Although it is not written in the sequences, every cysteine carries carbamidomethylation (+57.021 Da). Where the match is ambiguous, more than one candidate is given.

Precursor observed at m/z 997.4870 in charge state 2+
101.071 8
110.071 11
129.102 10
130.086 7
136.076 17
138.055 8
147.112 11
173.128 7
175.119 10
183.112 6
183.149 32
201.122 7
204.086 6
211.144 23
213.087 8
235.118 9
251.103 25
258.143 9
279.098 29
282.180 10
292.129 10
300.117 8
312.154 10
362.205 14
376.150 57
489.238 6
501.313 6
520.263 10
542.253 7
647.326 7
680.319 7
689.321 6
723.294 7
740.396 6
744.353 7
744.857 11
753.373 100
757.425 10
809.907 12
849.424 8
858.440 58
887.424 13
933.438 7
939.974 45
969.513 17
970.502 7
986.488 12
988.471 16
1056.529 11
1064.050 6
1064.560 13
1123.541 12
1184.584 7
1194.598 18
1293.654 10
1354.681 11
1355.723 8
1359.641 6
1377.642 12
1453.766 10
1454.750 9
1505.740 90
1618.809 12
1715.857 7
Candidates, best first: unknown

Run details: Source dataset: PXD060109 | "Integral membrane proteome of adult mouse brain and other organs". Taxon: Mus musculus. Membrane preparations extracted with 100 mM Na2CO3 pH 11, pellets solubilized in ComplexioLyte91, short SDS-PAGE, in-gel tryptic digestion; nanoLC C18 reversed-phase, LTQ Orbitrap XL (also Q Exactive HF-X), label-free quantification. The peptides result from digestion with trypsin.